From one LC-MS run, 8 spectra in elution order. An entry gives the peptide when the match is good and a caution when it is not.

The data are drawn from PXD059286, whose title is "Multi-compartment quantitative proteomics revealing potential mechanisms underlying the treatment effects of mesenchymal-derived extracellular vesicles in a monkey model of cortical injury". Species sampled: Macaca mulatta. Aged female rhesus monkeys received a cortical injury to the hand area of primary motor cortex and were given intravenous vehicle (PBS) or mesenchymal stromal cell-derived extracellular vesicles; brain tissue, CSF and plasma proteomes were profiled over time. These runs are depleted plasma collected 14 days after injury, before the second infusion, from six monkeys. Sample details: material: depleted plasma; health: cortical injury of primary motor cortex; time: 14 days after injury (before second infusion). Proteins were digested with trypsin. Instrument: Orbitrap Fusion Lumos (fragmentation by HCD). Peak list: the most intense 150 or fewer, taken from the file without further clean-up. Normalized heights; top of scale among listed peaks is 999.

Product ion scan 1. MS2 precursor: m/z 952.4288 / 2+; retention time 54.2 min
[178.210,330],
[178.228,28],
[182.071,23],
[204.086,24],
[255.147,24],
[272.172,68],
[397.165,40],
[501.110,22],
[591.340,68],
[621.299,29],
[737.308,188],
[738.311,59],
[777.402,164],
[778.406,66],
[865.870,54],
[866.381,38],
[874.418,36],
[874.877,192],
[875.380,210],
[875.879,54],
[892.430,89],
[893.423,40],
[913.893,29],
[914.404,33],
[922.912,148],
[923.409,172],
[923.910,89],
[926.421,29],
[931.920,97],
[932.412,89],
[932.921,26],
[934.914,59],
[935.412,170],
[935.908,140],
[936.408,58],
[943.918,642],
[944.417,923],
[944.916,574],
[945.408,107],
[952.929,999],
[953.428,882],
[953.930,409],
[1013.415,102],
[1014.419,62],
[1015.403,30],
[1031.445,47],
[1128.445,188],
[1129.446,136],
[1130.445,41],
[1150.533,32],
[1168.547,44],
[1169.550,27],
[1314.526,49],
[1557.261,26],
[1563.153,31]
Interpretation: C(pyrocam)PRPQDFENGEYRPR - low
Fragment matches: y2 (272.17), y4 (591.34), y6 (777.40), b3 (397.17), b6 (737.31), b8 (1013.42), y2-NH3 (255.15), y7-NH3 (874.42), y9-NH3 (1150.53), precursor-NH3²⁺ (943.92), b6+i (738.31), y6+i (778.41), precursor-NH3²⁺+i (944.42), precursor-NH3²⁺+2i (944.92), b8+i (1014.42)

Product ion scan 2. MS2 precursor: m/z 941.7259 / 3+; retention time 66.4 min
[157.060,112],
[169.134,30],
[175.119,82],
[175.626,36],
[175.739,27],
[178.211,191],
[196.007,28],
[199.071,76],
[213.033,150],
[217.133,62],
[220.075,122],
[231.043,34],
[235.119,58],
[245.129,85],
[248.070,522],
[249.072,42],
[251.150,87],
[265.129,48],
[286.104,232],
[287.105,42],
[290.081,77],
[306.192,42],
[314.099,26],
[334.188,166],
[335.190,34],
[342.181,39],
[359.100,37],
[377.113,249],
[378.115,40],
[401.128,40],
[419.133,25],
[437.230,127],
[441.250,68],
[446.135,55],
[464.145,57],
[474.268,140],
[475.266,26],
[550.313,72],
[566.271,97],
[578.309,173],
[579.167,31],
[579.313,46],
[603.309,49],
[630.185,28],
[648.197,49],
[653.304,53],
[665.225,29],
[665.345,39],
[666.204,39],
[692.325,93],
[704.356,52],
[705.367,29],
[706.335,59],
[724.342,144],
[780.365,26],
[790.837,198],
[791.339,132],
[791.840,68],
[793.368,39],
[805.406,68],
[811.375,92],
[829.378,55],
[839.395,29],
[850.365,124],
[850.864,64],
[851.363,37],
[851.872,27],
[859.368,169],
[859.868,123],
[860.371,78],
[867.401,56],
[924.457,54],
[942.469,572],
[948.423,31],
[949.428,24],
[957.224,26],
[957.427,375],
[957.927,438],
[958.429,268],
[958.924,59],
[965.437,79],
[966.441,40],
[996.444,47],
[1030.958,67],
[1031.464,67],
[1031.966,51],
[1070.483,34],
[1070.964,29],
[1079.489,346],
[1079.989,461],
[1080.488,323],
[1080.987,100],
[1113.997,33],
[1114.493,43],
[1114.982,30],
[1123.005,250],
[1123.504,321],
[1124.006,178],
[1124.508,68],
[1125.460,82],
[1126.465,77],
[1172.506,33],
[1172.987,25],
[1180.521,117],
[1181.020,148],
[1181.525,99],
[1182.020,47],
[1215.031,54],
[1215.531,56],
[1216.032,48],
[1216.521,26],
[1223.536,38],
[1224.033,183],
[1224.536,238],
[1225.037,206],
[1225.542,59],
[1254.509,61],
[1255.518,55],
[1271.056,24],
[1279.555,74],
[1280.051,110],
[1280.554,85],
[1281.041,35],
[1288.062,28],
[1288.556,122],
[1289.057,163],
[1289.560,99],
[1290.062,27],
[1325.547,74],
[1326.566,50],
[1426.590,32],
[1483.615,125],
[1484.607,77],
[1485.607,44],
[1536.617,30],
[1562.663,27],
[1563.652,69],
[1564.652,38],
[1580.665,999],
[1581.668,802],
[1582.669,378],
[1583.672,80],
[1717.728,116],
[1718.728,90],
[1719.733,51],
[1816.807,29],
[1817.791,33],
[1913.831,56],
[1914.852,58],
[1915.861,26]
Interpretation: SC(cam)ESN(deam)SPFPVHPGTAEC(cam)C(cam)TTEGLER - high
Fragment matches: y1 (175.12), y4 (474.27), y5 (603.31), y6 (704.36), y7 (805.41), y8 (965.44), y9 (1125.46), y10 (1254.51), y11 (1325.55), y12 (1426.59), y13 (1483.62), y14 (1580.67), y14²⁺ (790.84), y15 (1717.73), y15²⁺ (859.37), y16 (1816.81), y17²⁺ (957.43), y18²⁺ (1030.96), y19²⁺ (1079.49), y20²⁺ (1123.01), y21²⁺ (1180.52), y22²⁺ (1224.03), y23²⁺ (1288.56), b2 (248.07), b3 (377.11), b4 (464.15), b5 (579.17), b6 (666.20), y14-H2O (1562.66), y14-NH3 (1563.65), y15-H2O²⁺ (850.37), y19-H2O²⁺ (1070.48), y20-H2O²⁺ (1114.00), y22-H2O²⁺ (1215.03), y23-H2O²⁺ (1279.56), b3-H2O (359.10), b4-H2O (446.14), b6-H2O (648.20), a2 (220.08), internal-PF-CO (217.13), internal-HP (235.12), internal-PF (245.13), internal-C(cam)E (290.08), internal-PVH (334.19), internal-PFP (342.18), internal-PFPV (441.25), internal-PFPVH (578.31), b2+i (249.07), internal-PVH+i (335.19), b3+i (378.12), internal-PFPVH+i (579.31), y14²⁺+i (791.34), y14²⁺+2i (791.84), y15-H2O²⁺+i (850.86), y15-H2O²⁺+2i (851.36), y15-H2O²⁺+3i (851.87), y15²⁺+i (859.87), y15²⁺+2i (860.37), y17²⁺+i (957.93), y17²⁺+2i (958.43), y17²⁺+3i (958.92), y8+i (966.44), y18²⁺+i (1031.46), y18²⁺+2i (1031.97), y19²⁺+i (1079.99), y19²⁺+2i (1080.49), y19²⁺+3i (1080.99), y20-H2O²⁺+i (1114.49), y20²⁺+i (1123.50), y20²⁺+2i (1124.01), y20²⁺+3i (1124.51), y9+i (1126.47), y21²⁺+i (1181.02), y21²⁺+2i (1181.53), y21²⁺+3i (1182.02), y22-H2O²⁺+i (1215.53), y22-H2O²⁺+2i (1216.03), y22²⁺+i (1224.54), y22²⁺+2i (1225.04), y22²⁺+3i (1225.54), y10+i (1255.52), y23-H2O²⁺+i (1280.05), y23-H2O²⁺+2i (1280.55), y23²⁺+i (1289.06), y23²⁺+2i (1289.56), y23²⁺+3i (1290.06), y13+i (1484.61), y13+2i (1485.61), y14-NH3+i (1564.65), y14+i (1581.67), y14+2i (1582.67), y14+3i (1583.67), y15+i (1718.73), y15+2i (1719.73)

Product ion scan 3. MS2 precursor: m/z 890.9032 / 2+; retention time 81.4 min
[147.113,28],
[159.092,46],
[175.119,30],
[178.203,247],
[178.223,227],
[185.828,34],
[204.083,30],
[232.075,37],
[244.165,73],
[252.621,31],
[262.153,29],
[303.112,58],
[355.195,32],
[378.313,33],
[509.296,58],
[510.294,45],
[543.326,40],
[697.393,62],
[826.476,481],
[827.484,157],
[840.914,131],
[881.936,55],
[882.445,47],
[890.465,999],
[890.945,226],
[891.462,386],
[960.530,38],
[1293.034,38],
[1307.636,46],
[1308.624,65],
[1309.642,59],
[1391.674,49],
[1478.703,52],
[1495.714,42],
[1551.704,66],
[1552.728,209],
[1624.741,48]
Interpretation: C(cam)AASSFDC(cam)GKPQVEPK - fairly high
Fragment matches: y1 (147.11), y2 (244.17), y6 (697.39), y12 (1391.67), y13 (1478.70), b2 (232.08), b3 (303.11), y3-H2O (355.20), a2 (204.08)

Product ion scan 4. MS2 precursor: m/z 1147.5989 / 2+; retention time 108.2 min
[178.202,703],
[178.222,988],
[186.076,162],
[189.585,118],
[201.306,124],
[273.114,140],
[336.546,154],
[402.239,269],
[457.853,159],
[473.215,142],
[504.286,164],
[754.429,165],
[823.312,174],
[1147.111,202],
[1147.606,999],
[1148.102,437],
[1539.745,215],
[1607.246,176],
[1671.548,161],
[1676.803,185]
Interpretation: LFKDIHFEGGDIATVFTPSAK as its M+1 isotope - low
Fragment matches: y4 (402.24), y15 (1539.75), y16 (1676.80), b4 (504.29), b6 (754.43)

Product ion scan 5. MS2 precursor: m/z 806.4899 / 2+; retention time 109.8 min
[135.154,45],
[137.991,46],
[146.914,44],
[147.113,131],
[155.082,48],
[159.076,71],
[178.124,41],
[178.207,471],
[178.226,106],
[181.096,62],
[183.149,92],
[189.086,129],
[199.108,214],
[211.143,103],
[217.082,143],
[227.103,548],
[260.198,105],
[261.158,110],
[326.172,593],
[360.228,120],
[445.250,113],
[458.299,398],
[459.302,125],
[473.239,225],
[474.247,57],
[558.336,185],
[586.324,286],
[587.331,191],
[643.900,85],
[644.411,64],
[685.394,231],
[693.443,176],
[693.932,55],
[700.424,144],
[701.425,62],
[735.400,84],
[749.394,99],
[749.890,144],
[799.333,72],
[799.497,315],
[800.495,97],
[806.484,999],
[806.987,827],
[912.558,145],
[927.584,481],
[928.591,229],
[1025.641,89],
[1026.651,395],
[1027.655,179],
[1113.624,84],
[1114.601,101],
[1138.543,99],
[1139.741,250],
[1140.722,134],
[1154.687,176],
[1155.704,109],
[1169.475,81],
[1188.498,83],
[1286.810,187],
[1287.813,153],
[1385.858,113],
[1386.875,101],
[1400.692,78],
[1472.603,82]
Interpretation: PEVFLVKVLEPTLK - high
Fragment matches: y1 (147.11), y2 (260.20), y4 (458.30), y6 (700.42), y7 (799.50), y8 (927.58), y9 (1026.65), y10 (1139.74), y11 (1286.81), y12²⁺ (693.44), b2 (227.10), b3 (326.17), b4 (473.24), b5 (586.32), b6 (685.39), b8 (912.56), b9 (1025.64), b10 (1154.69), a2 (199.11), internal-FL (261.16), internal-VFL (360.23), y4+i (459.30), b4+i (474.25), b5+i (587.33), y6+i (701.43), y7+i (800.50), y8+i (928.59), y9+i (1027.66), y11+i (1287.81)

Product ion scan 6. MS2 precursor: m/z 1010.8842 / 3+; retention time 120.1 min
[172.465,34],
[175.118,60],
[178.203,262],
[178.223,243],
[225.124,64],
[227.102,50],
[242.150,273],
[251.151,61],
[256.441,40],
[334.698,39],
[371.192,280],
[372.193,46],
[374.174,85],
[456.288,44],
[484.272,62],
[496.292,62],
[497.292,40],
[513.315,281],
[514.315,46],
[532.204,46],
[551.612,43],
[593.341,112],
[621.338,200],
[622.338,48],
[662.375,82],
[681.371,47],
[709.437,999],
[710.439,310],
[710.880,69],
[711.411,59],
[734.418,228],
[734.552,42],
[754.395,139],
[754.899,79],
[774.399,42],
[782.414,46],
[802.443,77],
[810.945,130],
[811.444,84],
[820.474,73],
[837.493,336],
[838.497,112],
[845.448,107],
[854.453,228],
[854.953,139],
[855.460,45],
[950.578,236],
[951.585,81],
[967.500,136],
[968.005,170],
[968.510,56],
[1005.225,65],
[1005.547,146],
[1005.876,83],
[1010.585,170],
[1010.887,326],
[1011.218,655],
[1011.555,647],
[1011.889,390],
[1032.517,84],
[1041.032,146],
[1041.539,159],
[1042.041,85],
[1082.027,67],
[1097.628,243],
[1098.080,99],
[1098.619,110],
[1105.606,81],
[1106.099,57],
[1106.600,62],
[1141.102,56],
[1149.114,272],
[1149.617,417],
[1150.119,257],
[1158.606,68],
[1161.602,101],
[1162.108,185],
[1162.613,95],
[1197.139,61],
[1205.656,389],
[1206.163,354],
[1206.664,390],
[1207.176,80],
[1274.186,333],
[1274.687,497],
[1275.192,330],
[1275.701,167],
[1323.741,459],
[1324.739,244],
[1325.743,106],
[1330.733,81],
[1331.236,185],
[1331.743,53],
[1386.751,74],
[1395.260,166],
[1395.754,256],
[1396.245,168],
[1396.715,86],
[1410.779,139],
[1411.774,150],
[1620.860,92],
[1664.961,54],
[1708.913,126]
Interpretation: LQELHLSSNRLESLSPEFLQPVPQLR - medium
Fragment matches: y1 (175.12), y4 (513.32), y6 (709.44), y7 (837.49), y8 (950.58), y11 (1323.74), y11²⁺ (662.38), y12 (1410.78), y19²⁺ (1105.61), y20²⁺ (1149.11), y21²⁺ (1205.66), y22²⁺ (1274.19), y23²⁺ (1330.73), y24²⁺ (1395.26), b2 (242.15), b3 (371.19), b4 (484.27), b5 (621.34), b6 (734.42), b12²⁺ (710.88), b13²⁺ (754.40), b14 (1620.86), b14²⁺ (810.95), b15²⁺ (854.45), b17²⁺ (967.50), b18²⁺ (1041.03), b20²⁺ (1161.60), y4-NH3 (496.29), y7-NH3 (820.47), y21-NH3²⁺ (1197.14), y24-NH3²⁺ (1386.75), b2-NH3 (225.12), b15-H2O²⁺ (845.45), b18-NH3²⁺ (1032.52), a5 (593.34), precursor³⁺ (1010.89), internal-PE (227.10), internal-LH (251.15), b3+i (372.19), y4-NH3+i (497.29), y4+i (514.32), b5+i (622.34), y6+i (710.44), b13²⁺+i (754.90), b14²⁺+i (811.44), y7+i (838.50), b15²⁺+i (854.95), b15²⁺+2i (855.46), y8+i (951.59), b17²⁺+i (968.01), b17²⁺+2i (968.51), precursor³⁺+i (1011.22), precursor³⁺+2i (1011.56), precursor³⁺+3i (1011.89), b18²⁺+i (1041.54), b18²⁺+2i (1042.04), y19²⁺+i (1106.10), y19²⁺+2i (1106.60), y20²⁺+i (1149.62), y20²⁺+2i (1150.12), b20²⁺+i (1162.11), b20²⁺+2i (1162.61), y21²⁺+i (1206.16), y21²⁺+2i (1206.66), y21²⁺+3i (1207.18), y22²⁺+i (1274.69), y22²⁺+2i (1275.19), y22²⁺+3i (1275.70), y11+i (1324.74), y11+2i (1325.74), y23²⁺+i (1331.24), y23²⁺+2i (1331.74), y24²⁺+i (1395.75), y24²⁺+2i (1396.25), y12+i (1411.77)

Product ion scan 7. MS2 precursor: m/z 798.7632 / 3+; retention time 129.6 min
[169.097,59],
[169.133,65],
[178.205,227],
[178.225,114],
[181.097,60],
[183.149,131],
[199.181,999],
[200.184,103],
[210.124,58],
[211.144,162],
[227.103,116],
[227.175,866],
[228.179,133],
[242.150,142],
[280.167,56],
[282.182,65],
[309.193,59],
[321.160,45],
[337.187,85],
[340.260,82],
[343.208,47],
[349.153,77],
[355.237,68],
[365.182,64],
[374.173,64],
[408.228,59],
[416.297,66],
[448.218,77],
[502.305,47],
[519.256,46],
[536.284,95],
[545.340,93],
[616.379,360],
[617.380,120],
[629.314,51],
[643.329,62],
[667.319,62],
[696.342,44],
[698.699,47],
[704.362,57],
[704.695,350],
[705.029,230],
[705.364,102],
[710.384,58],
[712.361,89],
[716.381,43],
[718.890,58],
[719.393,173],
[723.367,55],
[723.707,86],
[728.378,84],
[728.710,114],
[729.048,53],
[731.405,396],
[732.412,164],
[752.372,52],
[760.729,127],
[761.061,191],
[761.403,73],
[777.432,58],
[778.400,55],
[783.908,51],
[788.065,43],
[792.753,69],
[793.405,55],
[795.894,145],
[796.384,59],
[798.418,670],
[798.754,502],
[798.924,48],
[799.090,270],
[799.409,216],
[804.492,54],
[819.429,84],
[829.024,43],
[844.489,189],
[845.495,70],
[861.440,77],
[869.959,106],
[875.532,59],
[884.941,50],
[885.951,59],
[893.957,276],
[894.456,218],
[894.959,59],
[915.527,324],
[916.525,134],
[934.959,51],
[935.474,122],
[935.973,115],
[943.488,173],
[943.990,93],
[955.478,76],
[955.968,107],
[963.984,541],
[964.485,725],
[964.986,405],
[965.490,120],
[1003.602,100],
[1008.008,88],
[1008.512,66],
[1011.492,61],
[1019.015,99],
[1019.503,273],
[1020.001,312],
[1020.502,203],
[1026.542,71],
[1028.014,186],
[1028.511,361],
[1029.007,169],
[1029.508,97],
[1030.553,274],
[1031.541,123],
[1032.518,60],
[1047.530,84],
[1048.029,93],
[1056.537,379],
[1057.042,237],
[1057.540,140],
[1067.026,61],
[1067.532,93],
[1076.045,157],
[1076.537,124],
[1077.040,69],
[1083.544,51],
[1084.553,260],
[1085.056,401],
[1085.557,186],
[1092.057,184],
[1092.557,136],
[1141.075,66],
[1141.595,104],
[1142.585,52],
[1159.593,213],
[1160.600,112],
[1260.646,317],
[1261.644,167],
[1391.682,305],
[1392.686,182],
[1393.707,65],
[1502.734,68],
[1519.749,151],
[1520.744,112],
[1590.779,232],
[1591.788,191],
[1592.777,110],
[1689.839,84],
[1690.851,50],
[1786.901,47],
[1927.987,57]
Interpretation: ILLQGT(-h2o)PVAQMTEDAIDAERLK - fairly high
Fragment matches: y3 (416.30), y4 (545.34), y5 (616.38), y6 (731.41), y7 (844.49), y8 (915.53), y9 (1030.55), y10 (1159.59), y11 (1260.65), y12 (1391.68), y12²⁺ (696.34), y13 (1519.75), y14 (1590.78), y14²⁺ (795.89), y15 (1689.84), y16 (1786.90), y16²⁺ (893.96), y17²⁺ (935.47), y18²⁺ (963.98), y19²⁺ (1028.01), y20²⁺ (1084.55), b2 (227.18), b3 (340.26), b8 (804.49), b9 (875.53), b10 (1003.60), y10-H2O (1141.60), y16-H2O²⁺ (884.94), y18-NH3²⁺ (955.48), y19-H2O²⁺ (1019.02), y19-NH3²⁺ (1019.50), y20-NH3²⁺ (1076.05), a2 (199.18), precursor-H2O³⁺ (792.75), internal-T(-h2o)P (181.10), internal-LQ (242.15), internal-T(-h2o)PV (280.17), internal-GT(-h2o)PV (337.19), internal-LLQ (355.24), a2+i (200.18), b2+i (228.18), y5+i (617.38), y6+i (732.41), y7+i (845.50), y16²⁺+i (894.46), y16²⁺+2i (894.96), y8+i (916.53), y17²⁺+i (935.97), y18²⁺+i (964.49), y18²⁺+2i (964.99), y18²⁺+3i (965.49), y19-NH3²⁺+i (1020.00), y19-NH3²⁺+2i (1020.50), y19²⁺+i (1028.51), y19²⁺+2i (1029.01), y19²⁺+3i (1029.51), y20-NH3²⁺+i (1076.54), y20-NH3²⁺+2i (1077.04), y20²⁺+i (1085.06), y20²⁺+2i (1085.56), y10+i (1160.60), y11+i (1261.64), y12+i (1392.69), y13+i (1520.74), y14+i (1591.79), y15+i (1690.85)

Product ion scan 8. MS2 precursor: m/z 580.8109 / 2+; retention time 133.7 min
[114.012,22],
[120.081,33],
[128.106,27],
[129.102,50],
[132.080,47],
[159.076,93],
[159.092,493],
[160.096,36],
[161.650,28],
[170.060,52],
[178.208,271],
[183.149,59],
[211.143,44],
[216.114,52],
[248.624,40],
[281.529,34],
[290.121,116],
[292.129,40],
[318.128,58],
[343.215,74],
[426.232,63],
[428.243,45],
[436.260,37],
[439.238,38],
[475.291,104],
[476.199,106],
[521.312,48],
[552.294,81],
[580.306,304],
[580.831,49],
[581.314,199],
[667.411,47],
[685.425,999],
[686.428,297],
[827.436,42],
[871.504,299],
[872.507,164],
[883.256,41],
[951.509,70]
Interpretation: TGMWPINTLK - medium
Fragment matches: y4 (475.29), y6 (685.43), y6²⁺ (343.22), y7 (871.50), y7²⁺ (436.26), b2 (159.08), b3 (290.12), b4 (476.20), y1-H2O (129.10), y6-H2O (667.41), internal-PI-CO (183.15), internal-PI (211.14), internal-MW (318.13), imm W (159.09), imm W+i (160.10), y6+i (686.43), y7+i (872.51)